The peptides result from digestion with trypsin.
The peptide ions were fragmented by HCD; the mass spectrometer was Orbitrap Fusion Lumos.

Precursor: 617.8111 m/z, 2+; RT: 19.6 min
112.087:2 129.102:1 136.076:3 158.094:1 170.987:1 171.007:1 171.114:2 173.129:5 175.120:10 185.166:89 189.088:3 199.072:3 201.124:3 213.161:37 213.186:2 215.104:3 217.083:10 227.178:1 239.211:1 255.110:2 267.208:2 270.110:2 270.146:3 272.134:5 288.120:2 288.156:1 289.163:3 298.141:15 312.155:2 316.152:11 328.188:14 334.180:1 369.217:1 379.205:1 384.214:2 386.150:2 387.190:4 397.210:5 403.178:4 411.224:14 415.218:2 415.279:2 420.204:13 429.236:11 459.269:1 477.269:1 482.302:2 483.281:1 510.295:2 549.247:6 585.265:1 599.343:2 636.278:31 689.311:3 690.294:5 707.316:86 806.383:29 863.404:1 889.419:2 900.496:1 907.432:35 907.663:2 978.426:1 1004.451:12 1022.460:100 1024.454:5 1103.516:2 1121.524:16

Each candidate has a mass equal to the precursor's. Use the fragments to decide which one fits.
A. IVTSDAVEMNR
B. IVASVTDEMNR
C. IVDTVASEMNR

C. Compare the matched b and y ions: 7 for A, 7 for B and 14 for C.

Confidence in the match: 99%
Identified fragments:
1022.46  y9
185.17  a2
707.32  y6
213.16  b2
907.43  y8
636.28  y5
806.38  y7
1121.52  y10
298.14  internal-VDT-H2O
411.22  b4-H2O
328.19  b3
420.20  y3
1004.45  y9-H2O
316.15  internal-VDT
429.24  b4
217.08  internal-DT
175.12  y1
549.25  y4
690.29  y6-NH3
272.13  y2-NH3
173.13  internal-TV-CO
403.18  y3-NH3
387.19  internal-DTVA
201.12  internal-TV
689.31  y6-H2O
289.16  y2
199.07  internal-DT-H2O
189.09  internal-DT-CO
215.10  internal-VD
510.30  b5-H2O
288.12  internal-ASE
415.22  internal-VDTV
889.42  y8-H2O
171.11  internal-VA
1103.52  y10-H2O
599.34  b6
270.11  internal-ASE-H2O
112.09  immonium R-NH3
158.09  y1-NH3